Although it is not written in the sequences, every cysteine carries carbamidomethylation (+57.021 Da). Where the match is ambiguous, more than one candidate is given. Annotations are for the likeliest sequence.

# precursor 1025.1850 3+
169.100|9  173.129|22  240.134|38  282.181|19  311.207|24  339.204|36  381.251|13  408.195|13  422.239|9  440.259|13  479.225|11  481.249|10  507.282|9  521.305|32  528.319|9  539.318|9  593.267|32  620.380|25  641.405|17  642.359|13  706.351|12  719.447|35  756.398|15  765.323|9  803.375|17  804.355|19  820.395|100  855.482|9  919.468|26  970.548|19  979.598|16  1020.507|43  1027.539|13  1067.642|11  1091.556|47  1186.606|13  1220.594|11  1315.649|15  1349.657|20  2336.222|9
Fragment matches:
* 408.195 = y3
* 479.225 = y4
* 593.267 = y5
* 706.351 = y6
* 820.395 = y7
* 919.468 = y8
* 1020.507 = y9
* 1091.556 = y10
* 1220.594 = y11
* 1349.657 = y12
* 539.318 = b6
* 642.359 = y6-CH4SO
* 756.398 = y7-CH4SO
* 803.375 = y7-NH3
* 422.239 = b5-H2O
* 521.305 = b6-H2O
* 173.129 = a2
* 240.134 = int. PAA
* 282.181 = int. PAI
* 339.204 = int. VPAA
* 381.251 = int. VPAI
* 528.319 = int. PAIVF
* 641.405 = int. PAIVFL
Candidates:
1. TVPAAVPAIVFLSGGQSEEEATVNLNAM(ox)NK (prob. 90%)
Molecular formula: C133H217N35O46S; Precursor mass error: -3.4 ppm; Bonds covered: 11 of 29; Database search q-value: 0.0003; Species: Cucumis melo; Measured neutral mass: 3072.533 Da

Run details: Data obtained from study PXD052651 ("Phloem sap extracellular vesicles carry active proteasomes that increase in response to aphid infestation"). Material from Cucumis melo var. momordica was analysed. Sample details: material: phloem sap extracellular vesicles. The peptides come from proteins digested with trypsin. MS/MS acquired on TripleTOF 5600.